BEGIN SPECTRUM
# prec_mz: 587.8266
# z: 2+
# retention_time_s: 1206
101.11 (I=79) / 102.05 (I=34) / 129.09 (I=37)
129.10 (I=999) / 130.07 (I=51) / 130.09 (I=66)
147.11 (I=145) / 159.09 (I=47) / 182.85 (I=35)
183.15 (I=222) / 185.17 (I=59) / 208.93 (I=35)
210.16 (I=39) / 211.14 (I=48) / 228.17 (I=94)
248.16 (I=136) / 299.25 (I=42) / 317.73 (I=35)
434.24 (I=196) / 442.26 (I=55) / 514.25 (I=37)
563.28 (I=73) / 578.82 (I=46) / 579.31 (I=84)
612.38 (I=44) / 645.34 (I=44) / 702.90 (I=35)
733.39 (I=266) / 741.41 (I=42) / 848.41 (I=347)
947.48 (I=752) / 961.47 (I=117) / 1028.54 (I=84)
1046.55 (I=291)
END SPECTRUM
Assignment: KVVDGIEWTK - 99%
Chemical formula: C54H87N13O16 | Monoisotopic mass: 1173.6394 Da | Mass error: -0.6 ppm | Share of listed intensity explained: 85% | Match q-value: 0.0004 | Protein match: D-3-phosphoglycerate dehydrogenase (CPZ25_016590, A0A4P9CDB3) | Residues: 101-110 | Taxon: Eubacterium maltosivorans | Precursor neutral mass: 1173.639 Da
Fragment matches:
mz,ion
101.11,a1+
102.05,imm(E)
129.10,y1-H2O+
130.09,y1-NH3+
147.11,y1+
159.09,imm(W)
210.16,b2-H2O+
211.14,b2-NH3+
228.17,b2+
248.16,y2+
299.25,a3+
434.24,y3+
442.26,b4+
563.28,y4+
578.82,parent-H2O++
579.31,parent-NH3++
612.38,b6+
733.39,y6+
741.41,b7+
848.41,y7+
947.48,y8+
1028.54,b9+
1046.55,y9+

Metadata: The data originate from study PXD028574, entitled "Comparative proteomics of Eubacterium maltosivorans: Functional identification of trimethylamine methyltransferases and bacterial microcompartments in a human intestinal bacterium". Species: Eubacterium maltosivorans. Recorded for this sample: material: cells; medium: basal medium with 2.5 g/L peptone and 2.5 g/L yeast extract; time: late exponential phase. Peptides were generated by digestion with trypsin. For these measurements the instrument was Orbitrap Exploris 480 and fragmentation was done by HCD.